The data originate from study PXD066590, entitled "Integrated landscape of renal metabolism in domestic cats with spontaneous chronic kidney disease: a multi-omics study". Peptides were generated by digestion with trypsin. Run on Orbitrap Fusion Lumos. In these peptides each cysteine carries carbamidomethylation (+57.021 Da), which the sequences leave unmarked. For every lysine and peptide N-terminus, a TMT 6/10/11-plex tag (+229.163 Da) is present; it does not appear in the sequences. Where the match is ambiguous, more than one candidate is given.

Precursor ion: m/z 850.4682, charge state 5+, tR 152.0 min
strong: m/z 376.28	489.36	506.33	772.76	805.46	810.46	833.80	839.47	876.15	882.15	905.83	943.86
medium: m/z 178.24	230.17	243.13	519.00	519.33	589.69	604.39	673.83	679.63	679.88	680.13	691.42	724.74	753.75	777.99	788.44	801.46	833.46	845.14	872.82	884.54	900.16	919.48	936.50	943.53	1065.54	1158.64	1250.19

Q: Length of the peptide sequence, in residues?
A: Its length is 30 residues.

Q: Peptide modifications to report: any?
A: Yes. To be listed: deamidation on N5.

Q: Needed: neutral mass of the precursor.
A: Applying (m/z − 1.00728) × 5 yields 4247.305 Da.

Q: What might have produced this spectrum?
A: IVKPN(+0.98)GEKPDEFESGISQALLELEMNSDLK
Estimated probability: 0.95

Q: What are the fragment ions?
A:
- cleaved tag, 230.17
- int(LE), 243.13
- y1, 376.28
- y2, 489.36
- b5²⁺, 506.33
- b8³⁺, 519.00
- b8³⁺ isotope, 519.33
- b10³⁺, 589.69
- y3, 604.39
- y4, 691.42
- b13³⁺, 724.74
- b14³⁺, 753.75
- b15³⁺, 772.76
- b8²⁺, 777.99
- y5-NH3, 788.44
- y5, 805.46
- b16³⁺, 810.46
- b17³⁺, 839.47
- b18³⁺, 882.15
- b19³⁺, 905.83
- y6-NH3, 919.48
- y6, 936.50
- b20³⁺, 943.53
- b20³⁺ isotope, 943.86
- y7, 1065.54
- b15²⁺, 1158.64
- b17-NH3²⁺, 1250.19

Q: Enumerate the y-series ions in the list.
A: y1, y2, y3, y4, y5, y6 and y7.